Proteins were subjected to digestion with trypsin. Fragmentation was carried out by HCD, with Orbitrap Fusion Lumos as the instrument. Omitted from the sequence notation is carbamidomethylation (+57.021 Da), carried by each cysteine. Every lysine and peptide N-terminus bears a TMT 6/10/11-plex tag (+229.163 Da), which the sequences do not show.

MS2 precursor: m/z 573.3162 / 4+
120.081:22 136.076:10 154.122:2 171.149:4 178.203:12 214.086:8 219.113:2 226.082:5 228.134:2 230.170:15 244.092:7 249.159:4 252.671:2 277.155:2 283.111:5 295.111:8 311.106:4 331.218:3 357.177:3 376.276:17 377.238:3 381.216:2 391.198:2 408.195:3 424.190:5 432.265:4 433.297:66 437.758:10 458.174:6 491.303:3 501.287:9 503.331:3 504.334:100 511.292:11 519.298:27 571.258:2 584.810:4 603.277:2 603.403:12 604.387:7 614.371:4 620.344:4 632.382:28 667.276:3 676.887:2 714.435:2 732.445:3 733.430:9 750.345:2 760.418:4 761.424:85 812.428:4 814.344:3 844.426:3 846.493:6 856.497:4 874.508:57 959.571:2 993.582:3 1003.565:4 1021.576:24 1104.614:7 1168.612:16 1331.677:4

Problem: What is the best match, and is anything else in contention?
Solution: TTSLELFM(+15.99)YLNEVAGK (0.99)

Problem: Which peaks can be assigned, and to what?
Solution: y1 376.276, y2 433.297, y3 504.334, y3^2 252.671, y4 603.403, y5 732.445, y6 846.493, y7 959.571, b1 331.218, b2 432.265, b3 519.298, b4 632.382, b5 761.424, b6 874.508, b7 1021.576, b8 1168.612, b9 1331.677, y5-H2O 714.435, b3-H2O 501.287, b4-H2O 614.371, b6-H2O 856.497, b7-H2O 1003.565, b8-CH4SO 1104.614, a3 491.303, a4 604.387, a5 733.430, a7 993.582, NE-H2O internal 226.082, LN internal 228.134, NE internal 244.092, YL-CO internal 249.159, YL internal 277.155, M(+15.99)Y-CO internal 283.111, FM(+15.99) internal 295.111, M(+15.99)Y internal 311.106, LNE internal 357.177, YLN internal 391.198, LFM(+15.99) internal 408.195, M(+15.99)YL internal 424.190, FM(+15.99)Y internal 458.174, LFM(+15.99)Y internal 571.258, imm. F 120.081, imm. Y 136.076, cleaved tag 230.170

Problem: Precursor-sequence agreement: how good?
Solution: Taking 573.3156 as the calculated m/z, the error equals +1.1 ppm.